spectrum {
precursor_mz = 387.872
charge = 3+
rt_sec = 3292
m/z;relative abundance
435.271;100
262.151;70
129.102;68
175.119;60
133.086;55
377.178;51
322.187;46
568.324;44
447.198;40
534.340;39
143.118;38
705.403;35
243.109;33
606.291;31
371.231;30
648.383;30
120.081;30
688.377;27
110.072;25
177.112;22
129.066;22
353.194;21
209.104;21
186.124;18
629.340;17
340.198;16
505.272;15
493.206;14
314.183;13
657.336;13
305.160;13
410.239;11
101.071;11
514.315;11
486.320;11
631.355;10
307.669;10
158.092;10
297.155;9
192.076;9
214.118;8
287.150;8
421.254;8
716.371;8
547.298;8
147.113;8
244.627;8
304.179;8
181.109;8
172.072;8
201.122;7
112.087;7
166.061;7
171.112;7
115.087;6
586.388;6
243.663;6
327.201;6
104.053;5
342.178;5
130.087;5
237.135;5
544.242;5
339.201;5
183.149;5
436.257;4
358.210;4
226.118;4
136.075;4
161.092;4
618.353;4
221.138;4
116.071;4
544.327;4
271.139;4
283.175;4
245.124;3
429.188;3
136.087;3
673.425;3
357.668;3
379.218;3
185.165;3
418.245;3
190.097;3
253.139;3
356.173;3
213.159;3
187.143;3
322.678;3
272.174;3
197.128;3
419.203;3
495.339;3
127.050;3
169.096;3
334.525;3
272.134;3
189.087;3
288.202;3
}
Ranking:
* (fo)-DFRPLKDSR (prob. 80%)
Measured neutral mass: 1160.594 Da
Explained peaks: 262.151 -> y2, 175.119 -> y1, 377.178 -> y3, 447.198 -> b3, 120.081 -> F immonium, 629.340 -> a5, 340.198 -> y8+++, 505.272 -> y4, 657.336 -> b5, 514.315 -> int(FRPL), 158.092 -> y1-NH3, 244.627 -> y4-NH3++, 112.087 -> R-NH3 immonium, 436.257 -> y7++, 358.210 -> y6++, 618.353 -> y5, 245.124 -> y2-NH3, 429.188 -> b3-H2O, 253.139 -> y4++, 419.203 -> a3, 495.339 -> int(RPLK)

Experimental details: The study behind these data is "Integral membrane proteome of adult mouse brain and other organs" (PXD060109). Derived from Mus musculus. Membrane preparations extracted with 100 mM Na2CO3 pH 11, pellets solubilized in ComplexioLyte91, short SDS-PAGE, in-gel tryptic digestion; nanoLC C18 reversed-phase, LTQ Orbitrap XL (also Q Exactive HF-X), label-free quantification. Recorded for this sample: genotype: wild type; material: forebrain; extract: integral membrane fraction (carbonate-extracted); time: adult. Protease for the digest: trypsin.